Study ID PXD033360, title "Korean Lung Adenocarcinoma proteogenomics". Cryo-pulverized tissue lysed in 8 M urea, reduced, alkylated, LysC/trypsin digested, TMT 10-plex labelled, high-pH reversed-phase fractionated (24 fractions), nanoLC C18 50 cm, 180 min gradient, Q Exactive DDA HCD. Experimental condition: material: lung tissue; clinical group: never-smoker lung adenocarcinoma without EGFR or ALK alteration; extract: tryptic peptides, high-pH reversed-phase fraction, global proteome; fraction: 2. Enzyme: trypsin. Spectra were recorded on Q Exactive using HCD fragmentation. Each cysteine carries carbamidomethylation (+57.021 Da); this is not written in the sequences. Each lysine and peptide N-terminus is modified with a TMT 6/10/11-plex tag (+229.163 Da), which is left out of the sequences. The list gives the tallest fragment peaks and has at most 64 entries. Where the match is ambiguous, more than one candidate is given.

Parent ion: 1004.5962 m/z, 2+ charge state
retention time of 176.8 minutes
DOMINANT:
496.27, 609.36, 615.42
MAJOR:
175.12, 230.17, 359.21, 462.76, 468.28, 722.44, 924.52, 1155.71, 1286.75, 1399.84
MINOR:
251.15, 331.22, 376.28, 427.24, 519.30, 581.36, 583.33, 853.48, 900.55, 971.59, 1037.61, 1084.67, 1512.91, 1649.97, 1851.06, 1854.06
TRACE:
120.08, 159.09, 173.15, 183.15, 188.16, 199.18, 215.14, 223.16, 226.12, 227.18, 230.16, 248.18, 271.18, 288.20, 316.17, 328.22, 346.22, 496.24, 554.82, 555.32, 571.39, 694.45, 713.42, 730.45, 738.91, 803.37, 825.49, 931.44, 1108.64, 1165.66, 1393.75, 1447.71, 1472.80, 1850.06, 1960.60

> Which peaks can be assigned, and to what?
175.12 is y1 +R | 288.20 is y2 +I | 615.42 is y5 +TLL | 730.45 is y6 +D | 900.55 is y8 +GI | 971.59 is y9 +A | 1084.67 is y10 +L | 1155.71 is y11 +A | 1286.75 is y12 +M | 1399.84 is y13 +L | 1512.91 is y14 +L | 1649.97 is y15 +H | 825.49 is y15^2 | 359.21 is b1 +E | 496.27 is b2 +H | 609.36 is b3 +L | 722.44 is b4 +L | 853.48 is b5 +M | 924.52 is b6 +A | 1037.61 is b7 +L | 1108.64 is b8 +A | 554.82 is b8^2 | 1165.66 is b9 +G | 583.33 is b9^2 | 271.18 is y2-17 | 713.42 is y6-17 | 738.91 is b12-18^2 | 331.22 is a1 | 468.28 is a2 | 581.36 is a3 | 694.45 is a4 | 199.18 is int. LL-28 | 215.14 is int. TL | 223.16 is int. HL-28 | 227.18 is int. LL | 251.15 is int. HL | 316.17 is int. LMA | 328.22 is int. TLL | 230.17 is intact tag | 555.32 is b8^2 M+1

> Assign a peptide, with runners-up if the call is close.
1. EHLLMALAGIDTLLIR 99%

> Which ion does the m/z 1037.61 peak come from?
The ion at m/z 1037.61 is b7, corresponding to the first 7 residues (EHLLMAL), charge 1+.

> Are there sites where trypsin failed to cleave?
Missed sites: 0.

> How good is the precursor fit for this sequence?
Theory gives m/z 1004.5950; the error is then +1.2 ppm.

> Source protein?
Basement membrane-specific heparan sulfate proteoglycan core protein (HSPG2, P98160), residues 1075 to 1090.